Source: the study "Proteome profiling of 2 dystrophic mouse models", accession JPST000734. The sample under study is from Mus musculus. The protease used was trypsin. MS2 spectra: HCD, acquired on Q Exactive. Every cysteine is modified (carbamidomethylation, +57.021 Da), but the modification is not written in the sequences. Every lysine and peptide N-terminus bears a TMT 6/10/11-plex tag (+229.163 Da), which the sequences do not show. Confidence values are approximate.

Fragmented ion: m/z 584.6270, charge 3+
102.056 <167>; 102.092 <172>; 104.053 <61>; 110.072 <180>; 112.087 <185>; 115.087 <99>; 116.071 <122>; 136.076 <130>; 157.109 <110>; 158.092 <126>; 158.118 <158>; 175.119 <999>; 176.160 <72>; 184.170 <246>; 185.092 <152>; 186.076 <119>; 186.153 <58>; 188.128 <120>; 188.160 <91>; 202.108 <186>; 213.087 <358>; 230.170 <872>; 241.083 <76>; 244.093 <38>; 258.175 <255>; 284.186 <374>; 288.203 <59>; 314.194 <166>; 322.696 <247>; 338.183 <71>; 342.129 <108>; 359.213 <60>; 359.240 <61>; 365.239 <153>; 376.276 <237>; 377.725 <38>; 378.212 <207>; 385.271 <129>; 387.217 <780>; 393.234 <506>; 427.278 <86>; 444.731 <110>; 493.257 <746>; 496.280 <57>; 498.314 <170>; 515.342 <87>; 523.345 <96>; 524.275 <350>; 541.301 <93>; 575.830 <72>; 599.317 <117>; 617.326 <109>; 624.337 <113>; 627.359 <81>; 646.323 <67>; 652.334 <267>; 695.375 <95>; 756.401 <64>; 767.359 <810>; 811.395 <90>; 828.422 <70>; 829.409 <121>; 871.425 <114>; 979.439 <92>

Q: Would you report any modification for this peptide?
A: None.

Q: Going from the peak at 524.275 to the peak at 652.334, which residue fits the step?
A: The spacing comes out at 128.059. That corresponds to glutamine (Q), residue mass 128.059.

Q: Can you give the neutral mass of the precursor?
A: 1750.859 Da, obtained as 3 × (m/z − 1.00728).

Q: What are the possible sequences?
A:
  YMQDPDEEALRR, 99%

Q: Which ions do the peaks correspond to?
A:
102.056  immonium E
104.053  immonium M
112.087  immonium R-NH3
136.076  immonium Y
157.109  y_1-H2O
158.092  y_1-NH3
175.119  y_1
185.092  internal-DP-CO
213.087  internal-DP
230.170  whole tag
244.093  internal-QD
258.175  y_4²⁺
314.194  y_2-NH3
322.696  y_5²⁺
342.129  internal-PDE
365.239  a_1
378.212  y_6-H2O²⁺
387.217  y_6²⁺
393.234  b_1
427.278  y_3-NH3
444.731  y_7²⁺
493.257  y_8²⁺
496.280  a_2
498.314  y_4-NH3
515.342  y_4
524.275  b_2
624.337  a_3
627.359  y_5-NH3
652.334  b_3
756.401  y_6-NH3
767.359  b_4
871.425  y_7-NH3
979.439  b_6

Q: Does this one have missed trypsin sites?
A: No cut occurred after R11, so the count is 1.